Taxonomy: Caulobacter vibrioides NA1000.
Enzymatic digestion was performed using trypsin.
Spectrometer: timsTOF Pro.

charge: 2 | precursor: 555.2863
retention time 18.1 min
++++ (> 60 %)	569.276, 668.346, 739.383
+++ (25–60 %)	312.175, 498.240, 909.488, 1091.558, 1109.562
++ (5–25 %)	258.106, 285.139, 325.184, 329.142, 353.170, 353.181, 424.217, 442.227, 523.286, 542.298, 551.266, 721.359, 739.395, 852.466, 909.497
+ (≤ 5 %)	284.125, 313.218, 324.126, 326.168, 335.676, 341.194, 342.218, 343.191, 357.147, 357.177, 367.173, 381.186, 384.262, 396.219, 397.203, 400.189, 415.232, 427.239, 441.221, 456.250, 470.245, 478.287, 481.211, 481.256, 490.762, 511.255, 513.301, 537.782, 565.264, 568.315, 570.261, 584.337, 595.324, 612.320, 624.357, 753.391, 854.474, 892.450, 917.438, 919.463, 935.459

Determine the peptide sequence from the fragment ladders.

Precursor: m/z 555.2863; charge: 2+; neutral mass: 1108.558 Da.

y series from the C-terminal end, starting value H2O + H+ (19.018):
y2 312.175: +293.157 = a gap that could be H + R
y3 441.221: +129.046 = E
y4 498.240: +57.019 = G
y5 569.276: +71.036 = A
y6 668.346: +99.070 = V
y7 739.383: +71.037 = A
y8 852.466: +113.083 = L/I
y9 909.488: +57.022 = G
Delta (MH+ - last y): 200.08 = a gap that could be A + E

For the b series, read from the N-terminus and start from a proton (1.007):
b 258.106: +257.099 = a gap that could be A + W, or C(+57.02) + P, or E + Q
b 442.227: +184.121 = a gap that could be A + L/I
b 935.459: +493.232 = an unread stretch
Interval from the last b ion to the full peptide (MH+ less H2O): 156.10 = R

b 935.459 plus y 312.175 differs from the neutral mass plus two protons by 137.06 = H

That gives [200.08 Da]GLAVAGEHR; these steps do not settle the rest. I and L are not distinguished.

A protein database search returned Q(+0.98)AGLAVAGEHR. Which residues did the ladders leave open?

Q(+0.98)A accounts for the 200.08 gap (calc. 200.080).
Its calculated mass is 1108.563 Da, and the precursor gives 1108.558.

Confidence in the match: 99%
What each peak is: y7 (739.383), y5 (569.276), y6 (668.346), y4 (498.240), y9 (909.488), y2 (312.175), precursor (1109.562), b5-H2O (424.217), b4-H2O (353.181), b5 (442.227), b6-H2O (523.286), b3 (258.106), y5-H2O (551.266), y5 2+ (285.139), y8 (852.466), y9-NH3 (892.450), y6-NH3 2+ (326.168), y4-NH3 (481.211), int GEH (324.126), y10 2+ (490.762), int VAGE (357.177), y3 (441.221), b10-H2O (917.438), b10 (935.459)